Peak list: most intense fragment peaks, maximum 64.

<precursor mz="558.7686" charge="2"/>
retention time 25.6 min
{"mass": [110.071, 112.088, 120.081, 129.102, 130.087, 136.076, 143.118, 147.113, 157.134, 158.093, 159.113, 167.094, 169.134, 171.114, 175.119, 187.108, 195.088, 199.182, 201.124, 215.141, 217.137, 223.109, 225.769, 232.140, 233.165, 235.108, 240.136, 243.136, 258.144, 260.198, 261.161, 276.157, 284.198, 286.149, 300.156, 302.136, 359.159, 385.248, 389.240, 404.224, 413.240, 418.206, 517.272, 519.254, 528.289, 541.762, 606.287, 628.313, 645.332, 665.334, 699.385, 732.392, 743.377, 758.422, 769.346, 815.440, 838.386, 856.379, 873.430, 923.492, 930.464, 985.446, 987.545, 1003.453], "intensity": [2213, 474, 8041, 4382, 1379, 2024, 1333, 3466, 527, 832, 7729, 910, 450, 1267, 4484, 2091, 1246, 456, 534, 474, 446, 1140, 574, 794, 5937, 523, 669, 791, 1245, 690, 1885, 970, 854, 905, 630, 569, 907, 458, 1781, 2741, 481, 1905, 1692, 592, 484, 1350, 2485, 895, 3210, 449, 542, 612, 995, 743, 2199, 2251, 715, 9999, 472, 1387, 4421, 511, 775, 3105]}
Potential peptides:
  IFSYSDTQR (prob. 99%)
PTMs: none; Formula: C49H73N13O17; Share of listed intensity explained: 42%; Cleavages seen: 7 of 8; Precursor neutral mass: 1115.523 Da
Annotated peaks: 175.119 (y1+), 404.224 (y3+), 519.254 (y4+), 606.287 (y5+), 769.346 (y6+), 856.379 (y7+), 1003.453 (y8+), 261.161 (b2+), 158.093 (y1-NH3+), 286.149 (y2-NH3+), 985.446 (y8-H2O+), 233.165 (a2+), 235.108 (int. FS), 112.088 (imm(R-NH3)), 120.081 (imm(F)), 136.076 (imm(Y))

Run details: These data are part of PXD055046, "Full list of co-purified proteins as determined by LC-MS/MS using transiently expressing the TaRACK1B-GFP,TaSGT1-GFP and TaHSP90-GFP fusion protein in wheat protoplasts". Sample source (organism): Triticum aestivum. Sample conditions: material: protoplasts; genotype: transient expression of TaSGT1-GFP; treatment: bait TaSGT1-GFP; time: 16 h after transfection; extract: immunoprecipitation eluate. Proteolysis was carried out with trypsin. MS/MS fragmentation: HCD.